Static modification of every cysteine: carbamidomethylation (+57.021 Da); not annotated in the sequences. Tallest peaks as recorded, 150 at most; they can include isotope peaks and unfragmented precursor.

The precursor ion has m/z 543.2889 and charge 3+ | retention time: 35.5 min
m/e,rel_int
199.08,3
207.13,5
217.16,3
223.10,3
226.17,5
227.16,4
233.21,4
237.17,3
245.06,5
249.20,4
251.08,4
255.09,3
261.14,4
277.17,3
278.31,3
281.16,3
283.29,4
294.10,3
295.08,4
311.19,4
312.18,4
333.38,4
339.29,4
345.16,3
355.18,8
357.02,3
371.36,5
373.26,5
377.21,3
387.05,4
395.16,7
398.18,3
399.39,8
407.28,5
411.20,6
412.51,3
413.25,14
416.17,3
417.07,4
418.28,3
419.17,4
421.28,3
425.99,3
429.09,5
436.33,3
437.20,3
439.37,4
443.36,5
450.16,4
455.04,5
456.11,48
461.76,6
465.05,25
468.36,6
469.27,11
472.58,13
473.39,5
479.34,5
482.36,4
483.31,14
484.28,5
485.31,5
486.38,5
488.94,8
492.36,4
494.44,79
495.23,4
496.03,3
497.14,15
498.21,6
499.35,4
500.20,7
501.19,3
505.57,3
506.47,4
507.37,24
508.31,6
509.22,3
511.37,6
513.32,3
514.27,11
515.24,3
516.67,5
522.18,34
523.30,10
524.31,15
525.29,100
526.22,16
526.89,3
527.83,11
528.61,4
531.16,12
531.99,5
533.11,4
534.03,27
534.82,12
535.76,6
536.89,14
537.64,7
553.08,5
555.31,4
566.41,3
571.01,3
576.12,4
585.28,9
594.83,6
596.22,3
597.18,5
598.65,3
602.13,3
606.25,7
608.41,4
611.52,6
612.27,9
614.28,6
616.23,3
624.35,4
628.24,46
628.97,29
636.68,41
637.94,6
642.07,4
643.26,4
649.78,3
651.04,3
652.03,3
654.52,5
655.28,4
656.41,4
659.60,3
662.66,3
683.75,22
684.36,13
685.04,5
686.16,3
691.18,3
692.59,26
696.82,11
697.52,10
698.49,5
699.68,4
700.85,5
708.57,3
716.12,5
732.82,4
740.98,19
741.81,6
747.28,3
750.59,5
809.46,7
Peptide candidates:
1. FPQPLTM[+15.9949]LEHLASK - confident
Molecular formula: C74H118N18O21S
Error: +0.6 ppm
Intensity explained: 16%
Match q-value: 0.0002
Protein: Neutral alpha-glucosidase AB (GANAB, F7C4H8)
Residues: 468-481
Measured neutral mass: 1626.845 Da
Fragment ions: 628.24: y11++; 692.59: y12++; 740.98: y13++; 494.44: y13+++; 472.58: y8++ or b8++; 684.36: y6+ or b6+

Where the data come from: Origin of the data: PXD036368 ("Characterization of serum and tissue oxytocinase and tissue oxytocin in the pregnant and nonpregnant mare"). The sample material stems from Equus caballus. Protease for the digest: trypsin. The peptides were measured on Orbitrap Fusion. The fragment scans are low resolution (about ±0.5 m/z).